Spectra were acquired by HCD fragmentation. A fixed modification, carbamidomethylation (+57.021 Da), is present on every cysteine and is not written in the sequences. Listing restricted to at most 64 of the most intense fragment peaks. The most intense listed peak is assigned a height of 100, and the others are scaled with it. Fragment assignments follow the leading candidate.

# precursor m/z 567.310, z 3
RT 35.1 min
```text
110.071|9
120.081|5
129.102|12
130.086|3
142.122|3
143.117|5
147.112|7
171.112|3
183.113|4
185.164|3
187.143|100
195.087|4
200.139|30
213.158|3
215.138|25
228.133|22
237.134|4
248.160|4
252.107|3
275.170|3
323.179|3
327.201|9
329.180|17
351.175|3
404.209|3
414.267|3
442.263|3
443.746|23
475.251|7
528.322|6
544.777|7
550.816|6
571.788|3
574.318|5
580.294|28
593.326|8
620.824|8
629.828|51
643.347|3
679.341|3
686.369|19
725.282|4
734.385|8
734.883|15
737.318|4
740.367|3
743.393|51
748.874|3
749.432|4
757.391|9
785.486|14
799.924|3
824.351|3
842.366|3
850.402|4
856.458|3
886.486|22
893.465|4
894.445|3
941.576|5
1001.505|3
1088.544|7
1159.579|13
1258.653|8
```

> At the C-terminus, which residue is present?
It is lysine (K).

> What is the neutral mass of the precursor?
Neutral mass: 1698.908 Da; formula: (m/z − 1.00728) × 3.

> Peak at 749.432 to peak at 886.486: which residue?
The gap comes to 137.054. The residue that fits is histidine (H), residue mass 137.059.

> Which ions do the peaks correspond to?
147.112 = y1, 248.160 = y2, 593.326 = y5, 749.432 = y6, 886.486 = y7, 443.746 = y7^2+, 1001.505 = y8, 1088.544 = y9, 544.777 = y9^2+, 1159.579 = y10, 580.294 = y10^2+, 1258.653 = y11, 629.828 = y11^2+, 686.369 = y12^2+, 743.393 = y13^2+, 215.138 = b2, 329.180 = b3, 442.263 = b4, 129.102 = y1-H2O, 130.086 = y1-NH3, 620.824 = y11-H2O^2+, 734.385 = y13-H2O^2+, 734.883 = y13-NH3^2+, 187.143 = a2, 414.267 = a4, 143.117 = internal VA-CO, 171.112 = internal VA, 185.164 = internal IV-CO, 200.139 = internal LN-CO, 213.158 = internal IV, 228.133 = internal LN, 327.201 = internal NIV, 110.071 = imm. H, 120.081 = imm. F

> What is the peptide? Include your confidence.
TLNIVASDHRPFTTK (confidence 0.99)

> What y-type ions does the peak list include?
y1, y2, y5, y6, y7, y8, y9, y10, y11, y12 and y13.

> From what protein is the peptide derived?
Dihydropyrimidinase-related protein 5 (DPYSL5, Q9BPU6), residues 318 to 332.

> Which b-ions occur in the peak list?
b2, b3 and b4.

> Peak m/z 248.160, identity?
m/z 248.160 is y2: the last 2 residues (TK), charge 1+.